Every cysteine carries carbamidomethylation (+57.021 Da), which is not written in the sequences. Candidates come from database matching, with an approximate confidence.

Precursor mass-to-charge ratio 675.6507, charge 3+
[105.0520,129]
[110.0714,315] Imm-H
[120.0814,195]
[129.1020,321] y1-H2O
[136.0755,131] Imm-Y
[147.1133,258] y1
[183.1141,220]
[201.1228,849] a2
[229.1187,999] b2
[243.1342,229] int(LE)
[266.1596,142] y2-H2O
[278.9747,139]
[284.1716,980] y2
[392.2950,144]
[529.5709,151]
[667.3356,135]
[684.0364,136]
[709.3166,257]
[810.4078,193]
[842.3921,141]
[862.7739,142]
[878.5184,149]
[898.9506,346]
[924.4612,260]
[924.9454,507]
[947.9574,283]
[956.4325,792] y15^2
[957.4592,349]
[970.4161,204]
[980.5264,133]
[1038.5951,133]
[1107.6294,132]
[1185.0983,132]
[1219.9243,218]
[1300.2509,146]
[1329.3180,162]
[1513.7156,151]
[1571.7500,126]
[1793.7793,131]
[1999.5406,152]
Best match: IDLEVRSLETCM(+15.99)YDHK
Match probability: 90%
Modified residues: oxidation on M12; Formula: C85H137N23O30S2; Theoretical neutral mass: 2023.9343 Da; Precursor error: -2.0 ppm; Matched intensity: 47%; Protein: Cytoplasmic dynein 1 heavy chain 1 (DYNC1H1, Q14204); Protein positions: 857-872; Species: Homo sapiens; Measured neutral mass: 2023.930 Da; Order not fixed by the main ion series: L3-D14

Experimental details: Species of origin: Homo sapiens. Digestion of the proteins employed trypsin. Method used for fragmentation: HCD.